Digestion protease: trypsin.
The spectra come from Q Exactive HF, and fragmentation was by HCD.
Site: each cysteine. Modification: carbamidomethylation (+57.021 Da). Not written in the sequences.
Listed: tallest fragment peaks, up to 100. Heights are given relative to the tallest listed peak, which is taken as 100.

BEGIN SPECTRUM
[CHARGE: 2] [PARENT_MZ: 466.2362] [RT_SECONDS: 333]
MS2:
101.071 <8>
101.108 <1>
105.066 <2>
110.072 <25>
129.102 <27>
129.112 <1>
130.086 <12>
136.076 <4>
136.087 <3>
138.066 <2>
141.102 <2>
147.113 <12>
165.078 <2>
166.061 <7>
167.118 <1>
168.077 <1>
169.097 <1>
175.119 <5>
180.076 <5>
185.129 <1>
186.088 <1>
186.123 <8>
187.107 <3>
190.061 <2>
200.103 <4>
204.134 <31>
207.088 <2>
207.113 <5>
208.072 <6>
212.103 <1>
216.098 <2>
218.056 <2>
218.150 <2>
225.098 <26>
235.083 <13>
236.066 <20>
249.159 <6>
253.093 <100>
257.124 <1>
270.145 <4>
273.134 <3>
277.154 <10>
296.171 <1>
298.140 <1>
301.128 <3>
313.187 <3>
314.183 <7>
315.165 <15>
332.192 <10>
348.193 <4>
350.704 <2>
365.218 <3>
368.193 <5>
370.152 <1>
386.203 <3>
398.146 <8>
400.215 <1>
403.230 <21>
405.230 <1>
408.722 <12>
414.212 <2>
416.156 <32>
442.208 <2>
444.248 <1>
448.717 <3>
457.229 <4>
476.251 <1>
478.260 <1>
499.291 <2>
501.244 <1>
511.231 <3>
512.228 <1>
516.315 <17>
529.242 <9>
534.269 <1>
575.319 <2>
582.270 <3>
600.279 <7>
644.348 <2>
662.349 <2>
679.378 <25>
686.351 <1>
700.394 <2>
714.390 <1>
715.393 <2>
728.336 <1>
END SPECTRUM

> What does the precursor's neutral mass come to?
First m/z − 1.00728, then × 2: 930.458 Da.

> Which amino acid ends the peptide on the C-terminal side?
Lysine, written K.

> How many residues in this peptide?
Peptide length = 8 residues.

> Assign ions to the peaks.
253.093 -> b2 | 416.156 -> b3 | 204.134 -> y2 | 129.102 -> y1-H2O | 225.098 -> a2 | 679.378 -> y6 | 110.072 -> imm H | 403.230 -> y4 | 516.315 -> y5 | 315.165 -> y3-NH3 | 235.083 -> b2-H2O | 147.113 -> y1 | 408.722 -> y7^2 | 130.086 -> y1-NH3 | 277.154 -> internal YL | 332.192 -> y3 | 529.242 -> b4 | 101.071 -> imm Q | 398.146 -> b3-H2O | 186.123 -> y2-H2O | 600.279 -> b5 | 314.183 -> y3-H2O | 249.159 -> internal YL-CO | 200.103 -> internal AQ | 457.229 -> precursor-H2O^2 | 348.193 -> internal YLA | 136.076 -> imm Y | 582.270 -> b5-H2O | 301.128 -> internal HY | 187.107 -> y2-NH3 | 386.203 -> y4-NH3 | 313.187 -> internal LAQ | 511.231 -> b4-H2O | 273.134 -> internal HY-CO | 662.349 -> y6-NH3 | 414.212 -> internal HYL | 499.291 -> y5-NH3 | 185.129 -> internal LA | 186.088 -> internal QG | 257.124 -> internal AQG | 501.244 -> a4 | 101.108 -> imm K | 476.251 -> internal YLAQ | 728.336 -> b6

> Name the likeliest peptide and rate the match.
DHYLAQGK
Probability: 0.99

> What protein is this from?
adenylate kinase (CHLRE_01g029750v5, A0A2K3E6L7), residues 1091 to 1098.

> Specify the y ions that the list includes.
y1, y2, y3, y4, y5, y6 and y7.